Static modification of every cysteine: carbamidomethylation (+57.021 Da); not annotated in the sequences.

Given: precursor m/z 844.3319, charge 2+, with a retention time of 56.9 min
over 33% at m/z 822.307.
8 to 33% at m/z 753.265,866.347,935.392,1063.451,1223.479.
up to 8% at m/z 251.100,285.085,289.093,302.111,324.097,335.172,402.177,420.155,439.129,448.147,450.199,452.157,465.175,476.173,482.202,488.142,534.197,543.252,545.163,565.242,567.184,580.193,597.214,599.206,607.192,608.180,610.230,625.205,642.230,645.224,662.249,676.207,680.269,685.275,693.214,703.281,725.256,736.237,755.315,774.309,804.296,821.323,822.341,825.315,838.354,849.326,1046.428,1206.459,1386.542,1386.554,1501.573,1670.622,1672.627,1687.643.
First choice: WDYCQIPDCDGMK - 0.99
Calculated monoisotopic mass: 1686.6476 Da | Explained intensity: 79% | Source protein: Plasminogen (LOC113120498, A0A6P6RM09) | Position in protein: 551-563 | Residues the ladder does not order: G11-K13
Identified fragments:
- y7, 822.307
- y10, 1223.479
- y8, 935.392
- y9, 1063.451
- b5, 753.265
- b6, 866.347
- y5, 610.230
- parent, 1687.643
- b3, 465.175
- b2, 302.111
- b4, 625.205
- int(YCQ), 452.157
- y6, 725.256
- b6-NH3, 849.326
- int(DYCQ), 567.184
- y9-NH3, 1046.428
- b5-NH3, 736.237
- int(YCQI), 565.242
- a4, 597.214
- y7-H2O, 804.296
- y4, 450.199
- y3, 335.172
- int(PDCDGM), 676.207
- a6, 838.354
- y12, 1501.573
- y10-NH3, 1206.459
- int(PDCDG), 545.163
- int(CQI), 402.177
- int(PDCD), 488.142
- b4-H2O, 607.192
- y11, 1386.554
- int(DYC), 439.129
- int(CQ), 289.093

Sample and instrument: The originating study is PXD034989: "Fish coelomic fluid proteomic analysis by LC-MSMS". Digested with trypsin. The peptides were measured on timsTOF Pro.